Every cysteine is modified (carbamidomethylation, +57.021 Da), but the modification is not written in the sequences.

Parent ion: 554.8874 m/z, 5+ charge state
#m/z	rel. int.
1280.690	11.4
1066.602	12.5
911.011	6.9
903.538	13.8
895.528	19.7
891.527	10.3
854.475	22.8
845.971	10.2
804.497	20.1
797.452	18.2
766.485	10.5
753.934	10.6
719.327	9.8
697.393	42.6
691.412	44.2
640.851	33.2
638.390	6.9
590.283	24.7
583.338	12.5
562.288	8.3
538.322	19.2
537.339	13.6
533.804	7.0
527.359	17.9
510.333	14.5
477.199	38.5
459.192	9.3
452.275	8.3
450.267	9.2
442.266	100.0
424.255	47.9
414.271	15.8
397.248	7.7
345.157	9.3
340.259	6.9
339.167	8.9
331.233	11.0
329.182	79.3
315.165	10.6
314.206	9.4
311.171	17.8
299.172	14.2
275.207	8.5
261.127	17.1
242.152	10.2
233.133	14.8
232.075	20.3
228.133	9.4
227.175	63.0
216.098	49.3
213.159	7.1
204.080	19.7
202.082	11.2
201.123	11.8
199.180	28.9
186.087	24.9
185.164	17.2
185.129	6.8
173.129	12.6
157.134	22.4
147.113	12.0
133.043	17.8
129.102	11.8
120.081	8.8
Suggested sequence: M[+15.9949]LTDLECAINSLIDVYHKYSLKK, probability 99%
Monoisotopic mass: 2769.4081 Da
Intensity explained: 35%
Residues whose order the peaks leave open: M1-L2, T3-D4, C7-A8, Y19-L21
Peak assignments: y1 (147.113), y2 (275.207), y5 (638.390), y6 (766.485), y7 (903.538), y7 2+ (452.275), y8 (1066.602), y8 2+ (533.804), y9 2+ (583.338), y10 (1280.690), y10 2+ (640.851), y11 2+ (697.393), y12 2+ (753.934), y13 2+ (797.452), y14 2+ (854.475), y15 2+ (911.011), b2 (261.127), b4 (477.199), b5 (590.283), b6 (719.327), y1-H2O (129.102), b4-H2O (459.192), a2 (233.133), a5 (562.288), internal AIN (299.172), internal SLI (314.206), internal INS (315.165), internal CAI (345.157), immonium C(cam) (133.043)

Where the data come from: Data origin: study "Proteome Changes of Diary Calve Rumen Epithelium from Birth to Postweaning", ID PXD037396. The specimen is from Bos taurus. Recorded for this sample: strain: Holstein; material: rumen epithelium. The digest was prepared with trypsin. Fragmentation was carried out by HCD, with Q Exactive HF as the instrument.